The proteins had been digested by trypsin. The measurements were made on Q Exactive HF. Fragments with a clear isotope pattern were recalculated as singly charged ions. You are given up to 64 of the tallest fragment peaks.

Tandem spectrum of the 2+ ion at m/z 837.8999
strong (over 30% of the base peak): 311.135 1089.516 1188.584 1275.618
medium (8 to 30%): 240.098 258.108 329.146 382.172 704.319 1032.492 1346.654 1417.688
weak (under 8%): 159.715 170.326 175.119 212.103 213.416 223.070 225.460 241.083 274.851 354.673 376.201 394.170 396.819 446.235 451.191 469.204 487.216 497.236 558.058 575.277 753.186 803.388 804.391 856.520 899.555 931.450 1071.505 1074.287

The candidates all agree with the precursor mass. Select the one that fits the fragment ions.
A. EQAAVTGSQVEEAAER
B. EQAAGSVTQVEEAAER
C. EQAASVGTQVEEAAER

Answer: C (EQAASVGTQVEEAAER).

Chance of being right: 99%
Fragment ions: y10+ at 1089.516, b3-H2O+ at 311.135, y12+ at 1275.618, y11+ at 1188.584, b2-H2O+ at 240.098, b2+ at 258.108, y9+ at 1032.492, y6+ at 704.319, b4-H2O+ at 382.172, y13+ at 1346.654, b3+ at 329.146, y14+ at 1417.688, b5-H2O+ at 469.204, y1+ at 175.119, y10-H2O+ at 1071.505, y8+ at 931.450, y4+ at 446.235, y7+ at 803.388, y5+ at 575.277, b5+ at 487.216, b2-NH3+ at 241.083